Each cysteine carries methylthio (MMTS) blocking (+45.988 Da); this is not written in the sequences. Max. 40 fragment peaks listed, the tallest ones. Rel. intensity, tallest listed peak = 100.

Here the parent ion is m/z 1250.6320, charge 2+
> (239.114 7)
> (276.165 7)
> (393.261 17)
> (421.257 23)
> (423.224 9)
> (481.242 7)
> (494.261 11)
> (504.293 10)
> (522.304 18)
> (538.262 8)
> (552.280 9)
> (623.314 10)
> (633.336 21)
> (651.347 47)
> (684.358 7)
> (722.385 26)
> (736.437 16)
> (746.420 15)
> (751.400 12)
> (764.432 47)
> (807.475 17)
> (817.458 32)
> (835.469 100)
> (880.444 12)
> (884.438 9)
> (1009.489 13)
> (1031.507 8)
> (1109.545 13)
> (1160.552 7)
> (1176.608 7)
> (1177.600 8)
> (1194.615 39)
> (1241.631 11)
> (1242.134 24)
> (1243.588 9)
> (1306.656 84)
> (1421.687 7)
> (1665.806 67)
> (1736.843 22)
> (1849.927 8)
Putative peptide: IGLHTELAPFDPTVEEKEAFEK
Posterior probability: 99%
Formula: C114H174N26O37
Theoretical neutral mass: 2499.2533 Da
Intensity explained: 87%
Backbone bonds with an ion: 12 of 21
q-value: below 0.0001
Source protein: Secretoglobin family 2B member 2 (Scgb2b2, Q6UGQ3)
Position in protein: 40-61
Organism: Mus musculus
Observed mass: 2499.249 Da
Order not fixed by the main ion series: I1-H4, P9-F10, P12-V14, K17-E18, F20-K22
Interpreted peaks: 239.11 is int HT | 393.26 is a4 | 421.26 is b4 | 423.22 is y3 | 481.24 is int LHTE | 494.26 is y4 | 504.29 is b5-18 | 522.30 is b5 | 633.34 is b6-18 | 651.35 is b6 | 684.36 is int PTVEEK | 736.44 is a7 | 746.42 is b7-18 | 751.40 is y6 | 764.43 is b7 | 807.48 is a8 | 817.46 is b8-18 | 835.47 is b8 | 880.44 is y7 | 1009.49 is y8 | 1031.51 is y18-18^2 | 1176.61 is b11-18 | 1194.62 is b11 | 1241.63 is precursor-18^2 | 1242.13 is precursor-17^2 | 1306.66 is y11 | 1421.69 is y12 | 1665.81 is y14 | 1736.84 is y15 | 1849.93 is y16

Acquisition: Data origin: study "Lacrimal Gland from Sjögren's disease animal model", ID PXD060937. Sample source (organism): Mus musculus. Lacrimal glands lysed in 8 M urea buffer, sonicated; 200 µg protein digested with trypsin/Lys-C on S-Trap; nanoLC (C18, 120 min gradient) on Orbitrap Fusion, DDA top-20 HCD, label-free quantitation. The protein sample was treated with trypsin for digestion. Instrument used: Orbitrap Fusion ETD. Fragmentation used: HCD.